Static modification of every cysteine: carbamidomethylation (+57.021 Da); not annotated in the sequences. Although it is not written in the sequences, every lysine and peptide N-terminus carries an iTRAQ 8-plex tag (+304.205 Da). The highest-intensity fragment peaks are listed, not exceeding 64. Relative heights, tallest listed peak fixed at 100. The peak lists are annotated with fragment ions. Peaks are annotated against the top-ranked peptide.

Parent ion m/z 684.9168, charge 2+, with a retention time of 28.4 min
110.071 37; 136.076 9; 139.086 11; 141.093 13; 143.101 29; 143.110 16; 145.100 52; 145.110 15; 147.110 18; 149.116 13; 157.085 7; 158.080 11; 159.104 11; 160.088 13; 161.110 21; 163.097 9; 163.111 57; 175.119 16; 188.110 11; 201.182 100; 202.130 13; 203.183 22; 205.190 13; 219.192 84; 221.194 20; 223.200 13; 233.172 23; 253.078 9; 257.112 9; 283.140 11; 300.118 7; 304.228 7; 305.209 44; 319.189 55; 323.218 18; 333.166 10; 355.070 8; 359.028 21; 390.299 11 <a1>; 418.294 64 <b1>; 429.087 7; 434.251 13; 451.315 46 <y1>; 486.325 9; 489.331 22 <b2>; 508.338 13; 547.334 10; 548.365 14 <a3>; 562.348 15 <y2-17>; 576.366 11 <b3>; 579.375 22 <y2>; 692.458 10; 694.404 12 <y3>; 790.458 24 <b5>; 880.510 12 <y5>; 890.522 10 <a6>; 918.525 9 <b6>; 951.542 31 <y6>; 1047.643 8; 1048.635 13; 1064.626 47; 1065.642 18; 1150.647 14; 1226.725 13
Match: IASVDQK
Probability: 0.99
Alternative assignments: none in contention
Mods: only the fixed ones | Chemical formula: C46[13C]14H105N15[15N]2O18 | Error: -3.2 ppm | Explained intensity: 23% | Protein: SMP-30/Gluconolactonase/LRE-like region domain-containing protein (C7M84_021159, A0A423SA47) | Location: 100-106 | Protein's organism: Penaeus vannamei | Precursor neutral mass: 1367.819 Da | Order taken from the database: none

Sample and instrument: Sample species: Penaeus vannamei. The sample: material: hepatopancreas; treatment: white spot syndrome virus infection; time: 12 h post infection. Proteolysis: trypsin. Mass spectrometer used: Q Exactive HF.